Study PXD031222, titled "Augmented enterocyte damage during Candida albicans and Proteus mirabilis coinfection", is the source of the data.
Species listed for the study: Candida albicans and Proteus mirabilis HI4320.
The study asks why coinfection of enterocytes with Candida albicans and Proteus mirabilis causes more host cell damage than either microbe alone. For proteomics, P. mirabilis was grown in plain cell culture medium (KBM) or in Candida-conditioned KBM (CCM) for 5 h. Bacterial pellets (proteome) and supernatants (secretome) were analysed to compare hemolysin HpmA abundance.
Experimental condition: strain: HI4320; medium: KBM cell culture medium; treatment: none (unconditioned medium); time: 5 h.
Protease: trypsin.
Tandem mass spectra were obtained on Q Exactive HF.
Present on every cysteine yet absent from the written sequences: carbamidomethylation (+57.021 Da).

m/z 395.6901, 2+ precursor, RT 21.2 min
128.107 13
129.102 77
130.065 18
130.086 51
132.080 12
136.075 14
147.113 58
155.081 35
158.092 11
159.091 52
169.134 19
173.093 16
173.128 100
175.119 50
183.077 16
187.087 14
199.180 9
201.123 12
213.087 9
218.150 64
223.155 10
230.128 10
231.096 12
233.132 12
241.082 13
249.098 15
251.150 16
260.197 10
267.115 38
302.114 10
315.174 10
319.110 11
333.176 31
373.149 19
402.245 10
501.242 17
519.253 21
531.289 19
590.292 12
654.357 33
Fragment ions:
m/z 147.11: y1
m/z 218.15: y2
m/z 333.18: y3
m/z 519.25: y4
m/z 590.29: y5
m/z 129.10: y1-H2O
m/z 130.09: y1-NH3
m/z 201.12: y2-NH3
m/z 501.24: y4-H2O
m/z 183.08: b2-H2O
m/z 173.09: a2
m/z 373.15: int AWD
m/z 159.09: imm. W
Peptide: EAAWDAK - 99%
Modified residues: none
Chemical formula: C35H51N9O12
Monoisotopic mass: 789.3657 Da
Explained intensity: 45%
Cleavages seen: 5 of 6
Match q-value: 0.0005
Species: Proteus mirabilis
Precursor neutral mass: 789.366 Da
Order not shown by the fragments: E1-A2